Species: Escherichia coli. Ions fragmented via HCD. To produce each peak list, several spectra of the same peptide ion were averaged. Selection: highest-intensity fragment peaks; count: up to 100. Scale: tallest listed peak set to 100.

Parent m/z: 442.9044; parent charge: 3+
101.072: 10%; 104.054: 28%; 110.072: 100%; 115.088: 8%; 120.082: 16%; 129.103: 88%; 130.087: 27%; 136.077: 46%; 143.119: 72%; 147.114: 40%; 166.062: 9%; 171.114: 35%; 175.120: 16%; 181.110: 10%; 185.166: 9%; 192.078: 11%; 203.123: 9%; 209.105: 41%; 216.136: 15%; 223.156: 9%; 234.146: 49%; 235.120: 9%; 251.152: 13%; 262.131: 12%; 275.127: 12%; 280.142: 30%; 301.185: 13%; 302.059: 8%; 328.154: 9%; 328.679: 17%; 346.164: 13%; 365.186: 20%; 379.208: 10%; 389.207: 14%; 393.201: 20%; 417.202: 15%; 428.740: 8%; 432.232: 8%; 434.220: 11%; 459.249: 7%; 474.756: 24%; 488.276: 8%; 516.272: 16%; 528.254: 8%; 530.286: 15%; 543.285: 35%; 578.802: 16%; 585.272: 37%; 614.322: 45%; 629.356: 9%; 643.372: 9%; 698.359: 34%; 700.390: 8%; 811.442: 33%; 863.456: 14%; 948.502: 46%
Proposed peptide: VAAHHLLGYMSK
Confidence in the match: 99%
From protein: Uncharacterized protein YieK (yieK, P31470) | Location: 15-26 | Stretches of unproven order: none
Labelled peaks: H immonium 110.072, y1-H2O 129.103, a2 143.119, y2 234.146, Y immonium 136.077, y8 948.502, y11^2+ 614.322, int. AH 209.105, y1 147.114, y5 585.272, b2 171.114, y9^2+ 543.285, y6 698.359, y7 811.442, int. AAH 280.142, M immonium 104.054, y1-NH3 130.087, y8^2+ 474.756, y3 365.186, y10^2+ 578.802, b5 516.272, int. AAHH 417.202, y2-H2O 216.136, int. HL 251.152, int. AHH 346.164, int. HH 275.127, int. AH-CO 181.110, b4 379.208, int. HL-CO 223.156, b6 629.356, a5 488.276, y4 528.254, int. AHHL 459.249